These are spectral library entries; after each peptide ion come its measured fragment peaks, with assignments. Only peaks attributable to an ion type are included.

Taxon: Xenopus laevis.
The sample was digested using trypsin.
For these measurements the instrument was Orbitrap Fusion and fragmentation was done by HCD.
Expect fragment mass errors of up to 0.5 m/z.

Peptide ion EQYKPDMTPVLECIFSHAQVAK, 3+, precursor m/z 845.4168
129.08|100 = y1-H2O;
136.01|41 = imm Y;
258.07|46 = b2;
445.05|30 = y4;
653.20|28 = y6;
740.30|32 = y7;
771.41|41 = y14^2+;
821.85|67 = y15^2+;
887.25|51 = y8 or y16^2+;
993.34|78 = b8;
994.47|38 = b8 13C;
1000.62|32 = y9;
1045.52|43 = b18^2+;
1103.45|33 = y10;
1104.40|27 = y10 13C;
1109.18|28 = b19^2+;
1232.56|50 = y11;
1233.45|31 = y11 13C;
1345.47|31 = y12
Assignment confidence: very high